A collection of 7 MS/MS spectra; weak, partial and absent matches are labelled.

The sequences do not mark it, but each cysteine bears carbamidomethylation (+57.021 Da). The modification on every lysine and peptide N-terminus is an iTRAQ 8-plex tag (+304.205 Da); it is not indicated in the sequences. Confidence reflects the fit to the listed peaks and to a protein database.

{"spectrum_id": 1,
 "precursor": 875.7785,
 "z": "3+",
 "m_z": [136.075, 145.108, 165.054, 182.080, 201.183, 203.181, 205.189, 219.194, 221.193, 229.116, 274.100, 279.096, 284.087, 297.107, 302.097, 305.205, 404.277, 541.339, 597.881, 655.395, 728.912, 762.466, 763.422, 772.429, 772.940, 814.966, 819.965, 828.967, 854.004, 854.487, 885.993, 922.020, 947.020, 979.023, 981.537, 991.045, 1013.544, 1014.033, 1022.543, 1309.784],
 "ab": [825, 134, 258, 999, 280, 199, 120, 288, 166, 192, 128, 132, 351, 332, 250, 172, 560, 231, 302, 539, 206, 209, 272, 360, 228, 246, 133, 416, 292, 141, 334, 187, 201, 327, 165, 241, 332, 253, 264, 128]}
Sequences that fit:
1. VSGTKLDM(+15.99)SINADSVEGDY [99%]
Explained intensity: 71%
Bond coverage: 12 of 18
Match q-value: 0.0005
From protein: Rab GDP dissociation inhibitor (PTTT1_LOCUS21044, A0A8J9S678)
Protein positions: 428-446
Fragment annotation: 136.075 is imm Y, 182.080 is y1+, 229.116 is internal-LD, 274.100 is internal-ADS, 279.096 is y2-H2O+, 284.087 is internal-EGD-H2O, 297.107 is y2+, 302.097 is internal-EGD, 404.277 is b1+, 541.339 is b5++, 597.881 is b6++, 655.395 is b7++, 728.912 is b8++, 762.466 is internal-TKLD, 763.422 is b9-H2O++, 772.429 is b9++, 819.965 is b10-H2O++, 828.967 is b10++, 885.993 is b11++, 979.023 is b13++, 1013.544 is b14-H2O++, 1014.033 is b14-NH3++, 1022.543 is b14++, 1309.784 is b7+

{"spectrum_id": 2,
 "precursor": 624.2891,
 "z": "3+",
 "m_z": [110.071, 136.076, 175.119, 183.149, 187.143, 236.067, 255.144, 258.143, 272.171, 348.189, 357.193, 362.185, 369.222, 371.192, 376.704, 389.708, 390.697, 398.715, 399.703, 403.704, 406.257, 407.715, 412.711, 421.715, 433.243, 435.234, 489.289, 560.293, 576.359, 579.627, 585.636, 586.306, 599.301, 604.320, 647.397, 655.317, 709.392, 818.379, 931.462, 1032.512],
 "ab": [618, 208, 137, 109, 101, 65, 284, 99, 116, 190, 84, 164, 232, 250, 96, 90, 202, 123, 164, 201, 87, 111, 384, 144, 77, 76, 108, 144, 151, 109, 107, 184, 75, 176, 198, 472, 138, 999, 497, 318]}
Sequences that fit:
1. TT(+79.97)DHTIYGYYPR [90%]
2. T(+79.97)TDHTIYGYYPR [5%]
Positional isomers that this scan does not fully resolve.
Explained intensity: 54%
Bond coverage: 8 of 11
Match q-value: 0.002
From protein: Uncharacterized protein (PHATRDRAFT_48564, B7G7P5)
Protein positions: 318-329
Fragment annotation, assuming the first: 110.071 is imm H, 136.076 is imm Y, 175.119 is y1+, 255.144 is y2-NH3+, 272.171 is y2+, 371.192 is b4-H3PO4++, 406.257 is b1+, 421.715 is b5-H3PO4++, 435.234 is y3+, 604.320 is b3-H3PO4+, 655.317 is y5+, 818.379 is y6+, 931.462 is y7+, 1032.512 is y8+

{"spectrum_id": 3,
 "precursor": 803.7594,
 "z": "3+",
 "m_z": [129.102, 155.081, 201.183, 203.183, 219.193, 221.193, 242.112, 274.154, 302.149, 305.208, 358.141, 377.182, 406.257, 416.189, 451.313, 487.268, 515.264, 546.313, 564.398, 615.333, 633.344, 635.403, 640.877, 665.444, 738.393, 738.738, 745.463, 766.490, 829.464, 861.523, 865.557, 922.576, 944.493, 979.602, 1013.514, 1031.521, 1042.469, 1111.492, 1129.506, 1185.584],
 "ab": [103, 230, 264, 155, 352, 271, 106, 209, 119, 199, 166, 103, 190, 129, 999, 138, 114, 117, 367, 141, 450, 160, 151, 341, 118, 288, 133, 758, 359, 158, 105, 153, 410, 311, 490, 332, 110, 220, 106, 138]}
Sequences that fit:
1. TASS(+79.97)PVDSPGFGGVTTLK [65%]
2. TAS(+79.97)SPVDSPGFGGVTTLK [35%]
Positional isomers that this scan does not fully resolve.
From protein: Nuclear pore complex protein Nup153 (PHATRDRAFT_43752, B7FTC3)
Protein positions: 870-887
Fragment annotation, assuming the first: 155.081 is internal-PG, 242.112 is internal-SPG, 302.149 is internal-PGF, 305.208 is intact tag, 406.257 is b1+, 416.189 is internal-PGFGG, 451.313 is y1+, 546.313 is b3-H2O+, 564.398 is y2+, 633.344 is b4-H3PO4+, 640.877 is y10++, 665.444 is y3+, 766.490 is y4+, 829.464 is b6-H3PO4+, 865.557 is y5+, 922.576 is y6+, 944.493 is b7-H3PO4+, 979.602 is y7+, 1031.521 is b8-H3PO4+, 1042.469 is b7+, 1111.492 is b8-H2O+, 1129.506 is b8+, 1185.584 is b10-H3PO4+

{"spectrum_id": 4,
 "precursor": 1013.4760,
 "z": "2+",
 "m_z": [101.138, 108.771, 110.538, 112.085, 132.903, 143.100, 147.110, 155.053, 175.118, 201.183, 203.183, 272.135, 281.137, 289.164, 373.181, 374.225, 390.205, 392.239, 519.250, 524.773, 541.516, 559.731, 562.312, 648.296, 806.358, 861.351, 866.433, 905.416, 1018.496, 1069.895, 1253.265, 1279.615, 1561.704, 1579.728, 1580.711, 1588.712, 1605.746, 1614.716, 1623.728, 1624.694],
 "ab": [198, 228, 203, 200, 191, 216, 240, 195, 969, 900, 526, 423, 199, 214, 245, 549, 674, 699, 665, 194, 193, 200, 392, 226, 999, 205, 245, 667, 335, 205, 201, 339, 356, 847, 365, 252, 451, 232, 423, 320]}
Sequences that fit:
1. STS(+79.97)SFNLVGTEETNR [50%]
2. STSS(+79.97)FNLVGTEETNR [35%]
3. ST(+79.97)SSFNLVGTEETNR [5%]
4. S(+79.97)TSSFNLVGTEETNR [5%]
Positional isomers that this scan does not fully resolve.
From protein: Elongator complex protein 1 (PTTT1_LOCUS26963, A0A8J9S6Q5)
Protein positions: 1232-1246
Fragment annotation, assuming the first: 112.085 is imm R-NH3, 175.118 is y1+, 272.135 is y2-NH3+, 289.164 is y2+, 373.181 is y3-NH3+, 390.205 is y3+, 392.239 is b1+, 519.250 is y4+, 562.312 is b3-H3PO4+, 648.296 is y5+, 806.358 is y7+, 905.416 is y8+, 1018.496 is y9+, 1279.615 is y11+

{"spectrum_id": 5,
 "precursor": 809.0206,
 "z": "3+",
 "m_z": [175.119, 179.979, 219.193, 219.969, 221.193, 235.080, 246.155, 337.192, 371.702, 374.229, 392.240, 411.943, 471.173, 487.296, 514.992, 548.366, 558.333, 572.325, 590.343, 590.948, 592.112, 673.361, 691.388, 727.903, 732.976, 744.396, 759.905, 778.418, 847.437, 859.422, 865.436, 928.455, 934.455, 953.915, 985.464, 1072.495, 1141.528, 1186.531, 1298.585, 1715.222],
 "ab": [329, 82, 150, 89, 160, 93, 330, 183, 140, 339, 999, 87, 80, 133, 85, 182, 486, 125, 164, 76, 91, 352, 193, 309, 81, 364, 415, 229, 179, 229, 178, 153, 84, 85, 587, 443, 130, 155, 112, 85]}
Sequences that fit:
1. SPTTSSM(+15.99)ENSGS(+79.97)DADAQIAR [98%]
Explained intensity: 60%
Bond coverage: 12 of 19
From protein: BZIP tanscription factor (PtbZIPX, F8WSN2)
Protein positions: 412-431
Fragment annotation: 175.119 is y1+, 246.155 is y2+, 392.240 is b1+, 487.296 is y4+, 558.333 is y5+, 590.343 is b3+, 673.361 is y6+, 691.388 is b4+, 744.396 is y7+, 778.418 is b5+, 847.437 is b6-H2O+, 859.422 is y8+, 985.464 is y10-H3PO4+, 1072.495 is y11-H3PO4+, 1141.528 is b8+, 1186.531 is y12-H3PO4+

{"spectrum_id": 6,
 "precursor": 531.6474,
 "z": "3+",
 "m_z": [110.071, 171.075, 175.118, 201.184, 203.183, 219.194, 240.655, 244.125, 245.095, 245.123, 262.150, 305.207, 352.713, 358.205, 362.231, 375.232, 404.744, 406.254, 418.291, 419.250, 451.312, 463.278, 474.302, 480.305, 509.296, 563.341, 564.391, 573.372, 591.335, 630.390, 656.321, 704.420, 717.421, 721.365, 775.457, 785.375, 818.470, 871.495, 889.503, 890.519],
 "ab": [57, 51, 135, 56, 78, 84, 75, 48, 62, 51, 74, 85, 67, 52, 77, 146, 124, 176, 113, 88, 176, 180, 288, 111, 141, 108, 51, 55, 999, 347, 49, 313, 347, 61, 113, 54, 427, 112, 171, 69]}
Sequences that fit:
1. TGQLATSGVVLSR [99%]
Explained intensity: 70%
Bond coverage: 12 of 12
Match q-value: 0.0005
From protein: Large ribosomal subunit protein eL22 (PTTT1_LOCUS20354, A0A8J9S5Z7)
Protein positions: 42-54
Fragment annotation: 175.118 is y1+, 245.123 is y2-NH3+, 262.150 is y2+, 358.205 is y3-NH3+, 375.232 is y3+, 406.254 is b1+, 463.278 is b2+, 474.302 is y4+, 563.341 is a3+, 573.372 is y5+, 591.335 is b3+, 630.390 is y6+, 704.420 is b4+, 717.421 is y7+, 775.457 is b5+, 818.470 is y8+, 871.495 is y9-H2O+, 889.503 is y9+

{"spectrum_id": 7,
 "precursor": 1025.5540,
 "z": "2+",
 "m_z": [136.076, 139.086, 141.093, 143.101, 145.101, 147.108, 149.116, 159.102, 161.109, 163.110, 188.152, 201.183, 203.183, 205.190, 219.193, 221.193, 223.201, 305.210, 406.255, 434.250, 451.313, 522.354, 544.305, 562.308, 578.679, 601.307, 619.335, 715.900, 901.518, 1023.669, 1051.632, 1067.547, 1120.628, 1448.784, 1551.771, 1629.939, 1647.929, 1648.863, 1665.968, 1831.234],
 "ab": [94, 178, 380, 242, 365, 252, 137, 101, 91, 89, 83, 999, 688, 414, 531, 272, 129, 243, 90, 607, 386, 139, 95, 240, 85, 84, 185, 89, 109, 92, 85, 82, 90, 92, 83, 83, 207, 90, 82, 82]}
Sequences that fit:
1. EQGKS(+79.97)FYAK [95%]
2. EQGKSFY(+79.97)AK [5%]
Positional isomers that this scan does not fully resolve.
Explained intensity: 30%
Bond coverage: 6 of 8
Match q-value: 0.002
From protein: Large ribosomal subunit protein uL4 C-terminal domain-containing protein (PHATRDRAFT_51018, B7G1Y6)
Protein positions: 384-392
Fragment annotation, assuming the first: 136.076 is imm Y, 305.210 is intact tag, 406.255 is a1+, 434.250 is b1+, 451.313 is y1+, 522.354 is y2+, 544.305 is b2-H2O+, 562.308 is b2+, 601.307 is b5-NH3++, 619.335 is b3+, 715.900 is b7-H3PO4++, 901.518 is y5-H3PO4+, 1051.632 is b4+, 1120.628 is b5-H3PO4+

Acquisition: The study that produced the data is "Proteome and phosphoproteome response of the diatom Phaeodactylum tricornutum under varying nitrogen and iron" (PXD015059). Taxonomy: Phaeodactylum tricornutum. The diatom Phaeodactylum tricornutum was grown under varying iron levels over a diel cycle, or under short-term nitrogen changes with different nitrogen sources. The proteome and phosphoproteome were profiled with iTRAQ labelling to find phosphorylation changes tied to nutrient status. Protein digestion was performed with trypsin. Instrument of acquisition: LTQ Orbitrap Velos.